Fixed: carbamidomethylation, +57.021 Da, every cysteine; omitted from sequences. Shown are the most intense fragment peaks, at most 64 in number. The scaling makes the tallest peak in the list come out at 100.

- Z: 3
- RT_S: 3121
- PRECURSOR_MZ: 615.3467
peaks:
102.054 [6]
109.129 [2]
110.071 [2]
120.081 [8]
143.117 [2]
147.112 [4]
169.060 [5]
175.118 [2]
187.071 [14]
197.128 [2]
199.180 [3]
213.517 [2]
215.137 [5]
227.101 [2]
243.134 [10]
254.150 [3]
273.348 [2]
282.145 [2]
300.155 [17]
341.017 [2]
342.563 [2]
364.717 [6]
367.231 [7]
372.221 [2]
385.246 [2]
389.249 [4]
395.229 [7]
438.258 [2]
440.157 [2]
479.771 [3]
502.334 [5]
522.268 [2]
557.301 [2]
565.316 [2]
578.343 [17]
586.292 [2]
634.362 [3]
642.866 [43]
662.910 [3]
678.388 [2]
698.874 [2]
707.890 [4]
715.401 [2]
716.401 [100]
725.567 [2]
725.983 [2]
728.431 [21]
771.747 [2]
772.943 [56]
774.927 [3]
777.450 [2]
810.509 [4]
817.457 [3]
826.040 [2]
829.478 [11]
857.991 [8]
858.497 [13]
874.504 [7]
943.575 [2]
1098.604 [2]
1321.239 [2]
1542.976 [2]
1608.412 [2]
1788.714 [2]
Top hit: EGLLFEGRITPELLTR
Match confidence: almost certain
Modified residues: none | Calculated mass: 1843.0203 Da | Precursor mass error: -1.1 ppm | Share of listed intensity explained: 79% | Bonds covered: 11 of 15 | Precursor neutral mass: 1843.018 Da
Fragment ions:
  102.05 a1
  120.08 F immonium
  169.06 b2-H2O
  175.12 y1
  187.07 b2
  197.13 internal IT-H2O
  215.14 internal IT
  227.10 internal PE
  243.13 internal EL
  282.15 b3-H2O
  300.16 b3
  364.72 y6 2+
  372.22 y3-NH3
  389.25 y3
  395.23 b4-H2O
  502.33 y4
  578.34 y10 2+
  642.87 y11 2+
  707.89 y12-NH3 2+
  716.40 y12 2+
  728.43 y6
  772.94 y13 2+
  829.48 y7
  857.99 y15 2+
  858.50 y15 2+ isotope
  1098.60 b10-H2O

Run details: Sample origin: Homo sapiens. The protease here was trypsin. Fragmentation method: HCD.